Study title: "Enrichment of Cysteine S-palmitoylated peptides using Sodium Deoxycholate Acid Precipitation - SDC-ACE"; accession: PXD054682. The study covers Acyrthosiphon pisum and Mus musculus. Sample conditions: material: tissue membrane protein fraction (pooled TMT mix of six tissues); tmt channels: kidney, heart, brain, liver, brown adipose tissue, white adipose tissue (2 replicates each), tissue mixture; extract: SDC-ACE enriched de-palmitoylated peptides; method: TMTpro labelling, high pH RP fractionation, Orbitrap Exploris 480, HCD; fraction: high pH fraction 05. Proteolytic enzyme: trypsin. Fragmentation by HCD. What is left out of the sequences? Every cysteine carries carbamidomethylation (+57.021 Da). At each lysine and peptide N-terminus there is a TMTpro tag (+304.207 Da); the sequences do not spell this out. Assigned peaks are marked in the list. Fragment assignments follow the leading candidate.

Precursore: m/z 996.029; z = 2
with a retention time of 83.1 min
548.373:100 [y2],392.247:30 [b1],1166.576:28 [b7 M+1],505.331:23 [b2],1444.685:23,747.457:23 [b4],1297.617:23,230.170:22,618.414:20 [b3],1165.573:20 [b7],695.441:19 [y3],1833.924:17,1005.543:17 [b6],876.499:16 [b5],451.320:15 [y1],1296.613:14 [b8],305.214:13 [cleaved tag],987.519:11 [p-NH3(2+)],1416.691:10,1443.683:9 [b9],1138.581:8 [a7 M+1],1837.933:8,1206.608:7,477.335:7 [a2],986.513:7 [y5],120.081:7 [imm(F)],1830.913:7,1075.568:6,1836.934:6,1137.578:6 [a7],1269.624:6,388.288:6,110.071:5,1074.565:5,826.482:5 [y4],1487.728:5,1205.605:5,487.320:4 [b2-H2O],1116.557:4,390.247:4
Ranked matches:
1) SILEEECMFPK [99%]
Modifications: only the fixed ones
Calculated mass: 1990.0401 Da
Share of listed intensity explained: 70%
Cleavages seen: 10 of 10
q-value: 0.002
Cleavage: one end was not made by the enzyme
Order not shown by the fragments: none